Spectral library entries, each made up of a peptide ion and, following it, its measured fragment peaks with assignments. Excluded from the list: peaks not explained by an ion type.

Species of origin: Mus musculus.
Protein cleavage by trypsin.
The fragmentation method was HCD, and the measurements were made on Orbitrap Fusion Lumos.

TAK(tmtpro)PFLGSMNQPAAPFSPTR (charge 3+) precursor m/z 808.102
101.071 3 imm(Q)
104.053 3 imm(M)
120.081 5 imm(F)
141.102 3 internal PA-CO
169.098 8 internal PA
175.119 6 y1+
217.133 29 internal PF-CO
240.134 5 internal PAA
243.109 5 internal NQ
245.129 31 internal PF
305.214 29 intact tag
356.192 6 y3-NH3+
358.214 9 internal PFL
373.220 8 y3+
388.207 5 y7++
415.235 6 internal PFLG
460.251 6 y4+
504.348 9 internal AK(tmtpro)
577.400 6 a3+
605.394 62 b3+
687.347 5 y6-NH3+
704.374 42 y6+
775.410 11 y7+
821.520 5 a5+
846.447 8 y8+
849.515 5 b5+
943.500 100 y9+
962.602 5 b6+
1071.557 5 y10+
1185.604 11 y11+
1186.603 11 y11+ iso1
1443.682 5 y14-NH3+
1460.694 9 y14+
Confidence: confident

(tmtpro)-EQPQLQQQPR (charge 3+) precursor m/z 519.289
101.071 8 imm(Q)
175.119 8 y1+
198.124 4 internal QP-CO
226.119 27 internal QP
242.150 3 internal QL
255.145 13 y2-NH3+
257.124 5 internal QQ
272.172 22 y2+
305.215 11 intact tag
339.203 3 internal PQL
370.208 3 internal QLQ
383.203 2 y3-NH3+
400.231 9 y3+
406.263 6 a1+
434.257 54 b1+
489.262 3 y8-NH3++
489.764 3 y8-NH3++ iso1
497.776 2 y8++
510.279 3 y4-H2O+
511.261 4 y4-NH3+
528.289 22 y4+
534.322 13 a2+
544.308 3 b2-H2O+
545.289 9 b2-NH3+
562.316 100 b2+
639.322 11 y5-NH3+
656.348 39 y5+
752.405 3 y6-NH3+
759.432 3 a4+
769.433 46 y6+
787.428 15 b4+
880.464 11 y7-NH3+
897.491 8 y7+
900.517 2 b5+
994.544 6 y8+
Confidence: confident